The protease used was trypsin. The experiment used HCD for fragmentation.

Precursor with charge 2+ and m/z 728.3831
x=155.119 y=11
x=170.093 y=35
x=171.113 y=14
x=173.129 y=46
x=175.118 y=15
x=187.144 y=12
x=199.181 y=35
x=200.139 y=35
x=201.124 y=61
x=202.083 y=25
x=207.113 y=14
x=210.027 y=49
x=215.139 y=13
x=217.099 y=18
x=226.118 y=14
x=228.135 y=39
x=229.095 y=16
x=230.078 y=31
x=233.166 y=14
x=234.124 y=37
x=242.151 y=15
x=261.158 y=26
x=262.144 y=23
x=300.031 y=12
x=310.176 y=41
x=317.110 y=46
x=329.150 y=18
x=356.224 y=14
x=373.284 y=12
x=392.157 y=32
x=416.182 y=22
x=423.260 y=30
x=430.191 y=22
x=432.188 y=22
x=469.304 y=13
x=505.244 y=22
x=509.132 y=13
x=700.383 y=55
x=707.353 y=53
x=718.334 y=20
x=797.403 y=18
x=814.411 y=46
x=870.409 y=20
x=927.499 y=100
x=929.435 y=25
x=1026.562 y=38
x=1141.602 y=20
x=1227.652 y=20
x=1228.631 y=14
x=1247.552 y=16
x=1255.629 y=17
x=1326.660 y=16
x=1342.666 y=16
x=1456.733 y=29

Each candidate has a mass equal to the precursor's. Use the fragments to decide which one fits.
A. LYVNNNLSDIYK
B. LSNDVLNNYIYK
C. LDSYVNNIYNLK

The answer is LSNDVLNNYIYK, option B.

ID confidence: 99%
Annotated peaks: 927.499 [y7]; 201.124 [b2]; 317.110 [int. SND]; 173.129 [a2]; 814.411 [y6]; 310.176 [y2]; 1026.562 [y8]; 392.157 [int. NNY]; 423.260 [y3]; 430.191 [b4]; 416.182 [int. SNDV]; 505.244 [int. LNNY]; 1141.602 [y9]; 1255.629 [y10]; 1342.666 [y11]